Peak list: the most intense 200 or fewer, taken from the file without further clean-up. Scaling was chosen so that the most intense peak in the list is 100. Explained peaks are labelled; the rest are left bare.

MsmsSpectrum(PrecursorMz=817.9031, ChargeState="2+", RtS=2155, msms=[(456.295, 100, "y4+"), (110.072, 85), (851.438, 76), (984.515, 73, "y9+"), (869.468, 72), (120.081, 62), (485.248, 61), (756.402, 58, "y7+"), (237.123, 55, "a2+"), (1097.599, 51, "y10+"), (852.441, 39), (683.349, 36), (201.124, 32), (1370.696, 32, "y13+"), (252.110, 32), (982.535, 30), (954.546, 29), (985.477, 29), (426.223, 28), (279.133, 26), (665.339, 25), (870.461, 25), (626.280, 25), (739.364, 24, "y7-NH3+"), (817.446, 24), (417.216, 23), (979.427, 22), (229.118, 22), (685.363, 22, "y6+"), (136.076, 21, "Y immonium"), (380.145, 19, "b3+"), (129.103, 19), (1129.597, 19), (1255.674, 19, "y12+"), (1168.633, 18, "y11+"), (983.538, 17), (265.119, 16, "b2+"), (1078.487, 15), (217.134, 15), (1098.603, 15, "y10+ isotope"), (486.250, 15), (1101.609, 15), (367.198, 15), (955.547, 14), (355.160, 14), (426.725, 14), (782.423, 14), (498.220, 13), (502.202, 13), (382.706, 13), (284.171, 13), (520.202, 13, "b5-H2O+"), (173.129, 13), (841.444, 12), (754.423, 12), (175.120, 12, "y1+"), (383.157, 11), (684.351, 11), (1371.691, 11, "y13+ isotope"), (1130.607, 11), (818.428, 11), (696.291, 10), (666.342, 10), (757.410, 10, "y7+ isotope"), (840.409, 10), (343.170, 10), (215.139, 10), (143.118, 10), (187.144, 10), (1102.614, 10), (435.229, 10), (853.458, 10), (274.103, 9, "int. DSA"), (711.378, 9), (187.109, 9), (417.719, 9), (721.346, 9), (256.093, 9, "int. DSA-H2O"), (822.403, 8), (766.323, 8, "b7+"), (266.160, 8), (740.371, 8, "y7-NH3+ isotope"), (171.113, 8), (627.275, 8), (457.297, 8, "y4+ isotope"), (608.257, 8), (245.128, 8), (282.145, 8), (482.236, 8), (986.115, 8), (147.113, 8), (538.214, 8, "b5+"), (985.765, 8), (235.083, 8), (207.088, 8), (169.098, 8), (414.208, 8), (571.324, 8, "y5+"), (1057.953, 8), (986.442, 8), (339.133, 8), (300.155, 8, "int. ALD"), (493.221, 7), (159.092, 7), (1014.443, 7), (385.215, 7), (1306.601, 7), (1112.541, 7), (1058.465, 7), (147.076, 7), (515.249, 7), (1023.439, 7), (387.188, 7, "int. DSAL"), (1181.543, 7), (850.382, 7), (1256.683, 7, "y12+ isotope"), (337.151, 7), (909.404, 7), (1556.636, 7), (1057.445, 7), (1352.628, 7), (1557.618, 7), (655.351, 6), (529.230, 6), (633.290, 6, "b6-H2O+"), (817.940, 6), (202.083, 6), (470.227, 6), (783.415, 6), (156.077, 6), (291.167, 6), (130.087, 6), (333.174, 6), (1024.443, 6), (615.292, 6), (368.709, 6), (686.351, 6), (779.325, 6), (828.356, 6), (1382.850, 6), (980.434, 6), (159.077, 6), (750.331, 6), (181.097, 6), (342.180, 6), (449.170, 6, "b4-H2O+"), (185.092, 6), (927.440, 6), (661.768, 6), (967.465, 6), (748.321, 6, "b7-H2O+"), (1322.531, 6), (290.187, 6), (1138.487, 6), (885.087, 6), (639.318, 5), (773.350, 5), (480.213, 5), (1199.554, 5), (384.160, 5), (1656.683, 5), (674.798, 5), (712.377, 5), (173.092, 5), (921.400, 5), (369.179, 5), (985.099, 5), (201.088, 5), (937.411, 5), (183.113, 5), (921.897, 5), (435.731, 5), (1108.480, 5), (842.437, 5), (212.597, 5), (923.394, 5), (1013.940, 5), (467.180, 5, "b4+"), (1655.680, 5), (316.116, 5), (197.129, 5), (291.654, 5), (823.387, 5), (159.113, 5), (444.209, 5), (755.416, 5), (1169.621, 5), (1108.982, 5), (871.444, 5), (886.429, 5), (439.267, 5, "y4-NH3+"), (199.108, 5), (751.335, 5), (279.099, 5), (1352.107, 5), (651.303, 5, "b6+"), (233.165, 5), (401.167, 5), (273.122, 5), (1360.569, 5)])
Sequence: TYDSALDIANDPLAR
Confidence: 99%
Molecular formula: C70H111N19O26
Mass error: -1.9 ppm
Backbone bonds with an ion: 11 of 14
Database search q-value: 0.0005
Protein match: Phosphoribosylformylglycinamidine synthase (ADE6, P38972)
Location: 65-79
Order taken from the database: T1-Y2, P12-A14

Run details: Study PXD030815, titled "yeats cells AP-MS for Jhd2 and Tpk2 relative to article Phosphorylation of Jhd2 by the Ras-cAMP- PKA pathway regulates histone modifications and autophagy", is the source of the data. The origin of the sample is Saccharomyces cerevisiae. Experimental condition: material: affinity-purified protein complexes from cell lysate; medium: YPD rich medium; time: grown to OD600 1.0; extract: anti-FLAG or IgG bead affinity purification, on-bead trypsin digest. Proteins were digested with trypsin. Mass spectrometer Q Exactive HF, fragmentation HCD.